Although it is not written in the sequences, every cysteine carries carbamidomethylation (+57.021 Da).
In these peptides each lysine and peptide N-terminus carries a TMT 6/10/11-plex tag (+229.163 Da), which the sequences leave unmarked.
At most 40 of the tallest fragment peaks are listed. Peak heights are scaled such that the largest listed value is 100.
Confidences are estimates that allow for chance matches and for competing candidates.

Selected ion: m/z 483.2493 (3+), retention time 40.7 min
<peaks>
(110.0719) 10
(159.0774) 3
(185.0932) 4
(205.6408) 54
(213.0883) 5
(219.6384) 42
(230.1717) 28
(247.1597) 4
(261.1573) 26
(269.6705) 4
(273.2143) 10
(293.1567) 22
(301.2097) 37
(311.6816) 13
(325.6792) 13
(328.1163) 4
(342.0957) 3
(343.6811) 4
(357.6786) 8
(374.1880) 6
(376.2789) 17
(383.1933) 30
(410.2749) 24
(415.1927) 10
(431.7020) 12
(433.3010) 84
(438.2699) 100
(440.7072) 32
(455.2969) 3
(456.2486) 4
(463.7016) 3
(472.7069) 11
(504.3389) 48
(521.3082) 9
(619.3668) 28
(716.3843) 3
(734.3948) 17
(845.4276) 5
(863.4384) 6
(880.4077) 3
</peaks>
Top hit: AHM(+15.99)EDDAGK - firm
Elemental formula: C54[13C]8H100N14[15N]2O21S; Calculated mass: 1446.7179 Da; Precursor mass error: +5.7 ppm; Share of listed intensity explained: 70%; Backbone bonds with an ion: 8 of 8; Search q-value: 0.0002; Observed mass: 1446.726 Da; Order not shown by the fragments: none
Peak assignments:
| m/z | ion |
|---|---|
| 438.2699 | b2 |
| 433.3010 | y2 |
| 504.3389 | y3 |
| 219.6384 | b2^2+ |
| 301.2097 | b1 |
| 230.1717 | cleaved tag |
| 619.3668 | y4 |
| 410.2749 | a2 |
| 293.1567 | b3^2+ |
| 734.3948 | y5 |
| 376.2789 | y1 |
| 472.7069 | b6^2+ |
| 415.1927 | b5^2+ |
| 110.0719 | H immonium |
| 273.2143 | a1 |
| 521.3082 | b3-CH4SO |
| 357.6786 | b4^2+ |
| 863.4384 | y6 |
| 845.4276 | y6-H2O |
| 880.4077 | b6-CH4SO |
| 463.7016 | b6-H2O^2+ |
| 716.3843 | y5-H2O |

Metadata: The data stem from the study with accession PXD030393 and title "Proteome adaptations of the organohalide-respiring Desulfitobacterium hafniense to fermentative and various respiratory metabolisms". In terms of species, the sample is from Desulfitobacterium hafniense DCB-2. The sample: strain: DCB-2; material: cells; extract: OFF-Gel peptide fraction; fraction: 02. Digestion: trypsin. These are HCD spectra acquired on Orbitrap Fusion Lumos.